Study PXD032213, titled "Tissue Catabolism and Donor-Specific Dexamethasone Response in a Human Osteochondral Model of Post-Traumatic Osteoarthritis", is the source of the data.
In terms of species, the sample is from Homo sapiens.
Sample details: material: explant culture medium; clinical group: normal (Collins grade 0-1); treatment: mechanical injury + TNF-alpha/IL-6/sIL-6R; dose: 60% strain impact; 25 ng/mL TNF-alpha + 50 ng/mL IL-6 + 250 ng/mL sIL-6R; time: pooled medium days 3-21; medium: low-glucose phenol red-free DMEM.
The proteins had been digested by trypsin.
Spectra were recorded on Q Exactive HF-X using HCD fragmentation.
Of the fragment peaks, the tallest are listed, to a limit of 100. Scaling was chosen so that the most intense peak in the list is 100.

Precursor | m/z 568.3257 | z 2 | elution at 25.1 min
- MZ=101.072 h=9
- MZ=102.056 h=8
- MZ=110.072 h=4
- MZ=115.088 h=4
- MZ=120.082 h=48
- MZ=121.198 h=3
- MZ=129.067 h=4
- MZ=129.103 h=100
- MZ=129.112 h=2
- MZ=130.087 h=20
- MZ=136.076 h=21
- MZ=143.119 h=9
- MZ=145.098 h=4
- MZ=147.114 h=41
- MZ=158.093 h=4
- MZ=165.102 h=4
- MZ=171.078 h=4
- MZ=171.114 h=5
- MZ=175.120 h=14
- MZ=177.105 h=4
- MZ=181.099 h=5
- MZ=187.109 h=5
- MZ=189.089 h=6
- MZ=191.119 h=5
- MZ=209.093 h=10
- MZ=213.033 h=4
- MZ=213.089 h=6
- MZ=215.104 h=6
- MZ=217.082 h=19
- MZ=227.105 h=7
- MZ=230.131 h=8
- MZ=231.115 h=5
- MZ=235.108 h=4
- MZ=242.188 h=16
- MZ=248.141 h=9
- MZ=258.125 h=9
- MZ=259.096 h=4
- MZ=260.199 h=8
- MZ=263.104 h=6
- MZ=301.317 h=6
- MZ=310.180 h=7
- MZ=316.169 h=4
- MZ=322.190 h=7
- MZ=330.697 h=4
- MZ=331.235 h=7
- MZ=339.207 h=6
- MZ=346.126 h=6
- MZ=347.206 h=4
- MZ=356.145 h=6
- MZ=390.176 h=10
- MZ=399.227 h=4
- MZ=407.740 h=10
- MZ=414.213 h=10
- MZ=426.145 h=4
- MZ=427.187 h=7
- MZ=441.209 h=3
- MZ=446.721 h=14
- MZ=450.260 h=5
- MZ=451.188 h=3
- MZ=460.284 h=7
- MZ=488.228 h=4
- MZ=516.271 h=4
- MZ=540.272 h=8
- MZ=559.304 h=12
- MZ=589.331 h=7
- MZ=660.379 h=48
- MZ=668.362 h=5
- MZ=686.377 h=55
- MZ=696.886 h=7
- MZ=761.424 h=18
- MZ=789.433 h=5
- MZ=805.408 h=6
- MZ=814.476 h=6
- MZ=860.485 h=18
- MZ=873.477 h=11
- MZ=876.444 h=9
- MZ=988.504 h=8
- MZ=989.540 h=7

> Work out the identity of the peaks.
101.072 imm. Q
102.056 imm. E
129.103 y1-18
130.087 y1-17
147.114 y1
181.099 a2
209.093 b2
242.188 y2-18
260.199 y2
331.235 y3
356.145 internal PEE
399.227 y7-17(2+)
407.740 y7(2+)
427.187 internal PEEA
460.284 y4
540.272 internal PEEAL
589.331 y5
668.362 y6-18
686.377 y6
805.408 b7
814.476 y7
876.444 b8
989.540 b9

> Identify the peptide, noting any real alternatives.
[Gln->pyro-Glu]-QPIKPEEALK - confident